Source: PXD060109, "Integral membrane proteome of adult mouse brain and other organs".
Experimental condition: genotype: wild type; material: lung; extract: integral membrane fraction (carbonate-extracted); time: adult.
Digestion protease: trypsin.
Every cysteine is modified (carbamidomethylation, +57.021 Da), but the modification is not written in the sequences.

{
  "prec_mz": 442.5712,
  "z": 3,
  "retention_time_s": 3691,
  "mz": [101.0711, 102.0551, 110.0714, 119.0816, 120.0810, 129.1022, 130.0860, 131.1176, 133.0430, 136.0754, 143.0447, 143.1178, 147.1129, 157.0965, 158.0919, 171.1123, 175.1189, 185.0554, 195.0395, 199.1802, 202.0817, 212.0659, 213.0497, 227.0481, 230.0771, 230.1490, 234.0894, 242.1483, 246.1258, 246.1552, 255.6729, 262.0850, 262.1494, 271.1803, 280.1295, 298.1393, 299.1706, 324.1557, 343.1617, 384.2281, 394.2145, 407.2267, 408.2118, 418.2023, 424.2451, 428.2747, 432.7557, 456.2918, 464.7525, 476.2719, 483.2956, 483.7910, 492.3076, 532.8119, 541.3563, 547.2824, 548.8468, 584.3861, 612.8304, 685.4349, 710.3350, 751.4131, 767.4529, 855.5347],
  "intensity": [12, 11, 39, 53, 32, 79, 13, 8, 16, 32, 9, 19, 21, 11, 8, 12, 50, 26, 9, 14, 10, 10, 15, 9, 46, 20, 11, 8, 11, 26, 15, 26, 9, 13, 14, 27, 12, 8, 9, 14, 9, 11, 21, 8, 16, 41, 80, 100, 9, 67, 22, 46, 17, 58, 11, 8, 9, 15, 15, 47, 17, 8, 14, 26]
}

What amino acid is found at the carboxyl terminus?
Arginine, written R.

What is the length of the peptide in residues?
A total of 11 residues.

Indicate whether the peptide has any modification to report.
No, none.

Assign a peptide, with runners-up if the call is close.
- TCLSPPEPLRR: 99%

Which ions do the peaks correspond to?
102.0551 imm(E), 133.0430 imm(C(cam)), 158.0919 y1-NH3, 175.1189 y1, 234.0894 a2, 262.0850 b2, 271.1803 y4++, 324.1557 internal PPE, 384.2281 y6++, 424.2451 y7-NH3++, 432.7557 y7++, 476.2719 y8++, 532.8119 y9++, 541.3563 y4, 612.8304 y10++, 767.4529 y6

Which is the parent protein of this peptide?
Isoform 2 of Butyrophilin-like protein 10 (Btnl10, Q9JK39-2), residues 409 to 419.

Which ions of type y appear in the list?
y1, y4, y6, y7, y8, y9 and y10.

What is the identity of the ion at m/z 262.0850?
mz=262.0850; ion=b2; description=the first 2 residues (TC), charge 1+